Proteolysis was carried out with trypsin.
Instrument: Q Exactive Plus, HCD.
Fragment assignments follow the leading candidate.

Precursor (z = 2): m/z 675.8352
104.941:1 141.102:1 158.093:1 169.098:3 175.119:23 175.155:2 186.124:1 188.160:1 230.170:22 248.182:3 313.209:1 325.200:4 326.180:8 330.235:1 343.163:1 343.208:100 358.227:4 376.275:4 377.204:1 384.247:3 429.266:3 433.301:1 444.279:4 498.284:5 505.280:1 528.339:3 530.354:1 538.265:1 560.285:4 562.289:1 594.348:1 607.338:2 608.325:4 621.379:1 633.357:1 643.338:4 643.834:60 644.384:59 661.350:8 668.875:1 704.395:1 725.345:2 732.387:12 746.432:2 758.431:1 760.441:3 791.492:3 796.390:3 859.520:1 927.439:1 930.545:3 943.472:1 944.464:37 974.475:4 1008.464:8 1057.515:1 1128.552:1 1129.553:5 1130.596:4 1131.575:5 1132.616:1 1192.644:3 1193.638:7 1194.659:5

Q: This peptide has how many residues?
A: 10 amino acid residues.

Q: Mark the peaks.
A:
* 175.119 = y1+ +R
* 343.208 = y3+ +PA
* 974.475 = y9+
* 377.204 = b1+ +(+229.16)-M(+15.99)
* 562.289 = b3+ +AN
* 725.345 = b4+ +Y
* 796.390 = b5+ +A
* 1008.464 = b7+ +PD
* 158.093 = y1-NH3+
* 325.200 = y3-H2O+
* 326.180 = y3-NH3+
* 538.265 = y5-NH3+
* 608.325 = y6-H2O+
* 384.247 = b2-CH4SO+
* 498.284 = b3-CH4SO+
* 661.350 = b4-CH4SO+
* 732.387 = b5-CH4SO+
* 944.464 = b7-CH4SO+
* 643.834 = prec-CH4SO++
* 230.170 = cleaved tag

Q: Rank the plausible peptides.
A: {"(+229.16)-M(+15.99)ANYAPDPAR": "very strong"}

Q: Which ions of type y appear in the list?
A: y1, y3 and y9.

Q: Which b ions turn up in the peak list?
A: b1, b3, b4, b5 and b7.

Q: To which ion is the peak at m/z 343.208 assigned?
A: The ion observed at m/z 343.208 is y3+. It represents the last 3 residues (PAR), charge 1+.